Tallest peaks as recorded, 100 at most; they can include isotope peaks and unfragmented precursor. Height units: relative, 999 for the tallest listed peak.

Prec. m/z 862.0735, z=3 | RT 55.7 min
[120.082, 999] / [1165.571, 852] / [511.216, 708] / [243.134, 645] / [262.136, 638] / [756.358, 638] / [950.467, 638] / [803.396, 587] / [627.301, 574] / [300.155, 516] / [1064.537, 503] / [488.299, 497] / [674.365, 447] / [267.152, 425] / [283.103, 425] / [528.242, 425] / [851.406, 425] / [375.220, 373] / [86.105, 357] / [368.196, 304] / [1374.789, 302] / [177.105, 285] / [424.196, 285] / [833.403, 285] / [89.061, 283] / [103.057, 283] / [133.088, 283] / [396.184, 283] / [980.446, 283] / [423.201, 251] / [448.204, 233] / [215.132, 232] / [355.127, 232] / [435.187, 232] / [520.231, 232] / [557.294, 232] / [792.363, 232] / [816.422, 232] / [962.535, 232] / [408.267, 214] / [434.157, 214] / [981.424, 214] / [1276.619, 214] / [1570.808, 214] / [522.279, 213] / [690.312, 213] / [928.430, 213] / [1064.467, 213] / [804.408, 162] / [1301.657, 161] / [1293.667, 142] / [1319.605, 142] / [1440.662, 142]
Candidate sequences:
- QGNLNVELEFFQTNFEGEIIDK	90%
PTMs: none
Intensity explained: 41%
Backbone bonds with an ion: 9 of 21
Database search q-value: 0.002
Protein: 3-dehydroquinate dehydratase (aroQ, A0A1A9H9H9)
Protein positions: 40-61
Protein's organism: Helicobacter pylori
Neutral mass: 2583.199 Da
Identified fragments:
| m/z | ion |
|---|---|
| 262.14 | y2 |
| 375.22 | y3 |
| 488.30 | y4 |
| 674.37 | y6 |
| 803.40 | y7 |
| 950.47 | y8 |
| 1064.54 | y9 |
| 1165.57 | y10 |
| 1440.66 | y12 |
| 1276.62 | y11-NH3 |
| 283.10 | b3-NH3 |
| 396.18 | b4-NH3 |
| 851.41 | b8-NH3 |
| 980.45 | b9-NH3 |
| 423.20 | int. FFQ |
| 120.08 | Imm-F |

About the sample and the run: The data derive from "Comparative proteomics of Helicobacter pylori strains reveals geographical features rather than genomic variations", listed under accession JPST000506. Experimental condition: organism: Helicobacter pylori. Protein digestion was performed with trypsin.